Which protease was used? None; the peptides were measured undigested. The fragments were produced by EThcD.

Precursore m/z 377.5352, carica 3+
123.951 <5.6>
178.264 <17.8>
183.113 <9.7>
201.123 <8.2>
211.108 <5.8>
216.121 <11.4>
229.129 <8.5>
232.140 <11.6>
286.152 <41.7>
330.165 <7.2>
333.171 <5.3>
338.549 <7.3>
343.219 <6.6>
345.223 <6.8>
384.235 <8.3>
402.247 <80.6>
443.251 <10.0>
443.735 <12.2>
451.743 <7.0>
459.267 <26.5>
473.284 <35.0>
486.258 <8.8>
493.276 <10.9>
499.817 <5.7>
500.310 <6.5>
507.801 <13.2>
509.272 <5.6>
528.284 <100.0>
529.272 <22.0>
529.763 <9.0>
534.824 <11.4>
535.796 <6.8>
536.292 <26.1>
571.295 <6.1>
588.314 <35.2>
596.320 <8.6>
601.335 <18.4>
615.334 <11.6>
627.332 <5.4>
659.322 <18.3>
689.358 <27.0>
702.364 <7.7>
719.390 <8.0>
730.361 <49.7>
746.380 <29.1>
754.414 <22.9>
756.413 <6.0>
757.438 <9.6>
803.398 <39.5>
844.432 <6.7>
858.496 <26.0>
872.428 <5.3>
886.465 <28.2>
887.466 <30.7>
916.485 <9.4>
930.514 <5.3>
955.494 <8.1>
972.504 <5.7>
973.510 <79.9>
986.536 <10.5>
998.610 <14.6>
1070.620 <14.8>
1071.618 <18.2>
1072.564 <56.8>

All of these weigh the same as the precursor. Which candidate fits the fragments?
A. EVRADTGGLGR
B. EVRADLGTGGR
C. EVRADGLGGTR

A: EVRADTGGLGR. The b, y, c and z ions that match come to 21 for A, 16 for B and 13 for C.

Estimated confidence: firm
Explained peaks:
mz,ion
201.123,a2
211.108,b2-H2O
216.121,z2
232.140,y2
330.165,z7++
345.223,y3
384.235,y4-H2O
402.247,y4
443.251,z5
443.735,z9++
451.743,y9++
459.267,y5
473.284,c4
493.276,z10++
571.295,b5
588.314,c5
659.322,z7
689.358,c6
730.361,z8
746.380,y8
803.398,c8
886.465,z9
887.466,z9+H
916.485,c9
972.504,c10-H
973.510,c10
986.536,z10+H